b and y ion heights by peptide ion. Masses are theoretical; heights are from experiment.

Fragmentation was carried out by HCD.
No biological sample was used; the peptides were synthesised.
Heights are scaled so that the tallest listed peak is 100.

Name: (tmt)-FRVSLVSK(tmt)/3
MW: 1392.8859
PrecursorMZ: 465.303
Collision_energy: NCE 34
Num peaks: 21
232.158 3 y2++
267.173 23 b2++
281.692 3 y3++
316.708 3 b3++
360.224 14 b4++
376.276 18 y1+
377.239 2 b1+
381.750 2 y5++
416.766 14 b5++
431.284 1 y6++
463.308 100 y2+
466.300 16 b6++
509.335 2 y7++
509.816 7 b7++
562.376 33 y3+
675.460 6 y4+
762.492 5 y5+
832.524 2 b5+
861.561 3 y6+
931.593 2 b6+
1018.625 1 b7+

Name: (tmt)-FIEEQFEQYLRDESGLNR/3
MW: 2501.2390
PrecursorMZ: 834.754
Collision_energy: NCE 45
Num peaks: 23
175.119 100 y1+
289.162 11 y2+
377.239 94 b1+
402.246 5 y3+
459.267 16 y4+
473.739 2 y8++
490.323 61 b2+
530.281 2 y9++
546.299 40 y5+
611.812 2 y10++
619.365 93 b3+
675.342 53 y6+
675.842 5 y11++
748.408 72 b4+
790.369 29 y7+
876.466 66 b5+
942.448 4 y15++
1022.497 2 b14++
1023.535 14 b6+
1063.511 4 y17++
1152.578 15 b7+
1164.571 5 b17++
1280.636 5 b8+

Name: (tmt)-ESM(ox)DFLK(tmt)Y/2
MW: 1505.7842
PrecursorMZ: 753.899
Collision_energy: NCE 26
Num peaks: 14
182.081 3 y1+
359.213 13 b1+
446.245 3 b2+
539.339 10 y2+
593.280 2 b3+
652.423 6 y3+
663.362 100 b7++
708.307 27 b4+
799.492 45 y4+
855.376 3 b5+
914.518 5 y5+
968.460 7 b6+
1061.554 3 y6+
1148.586 9 y7+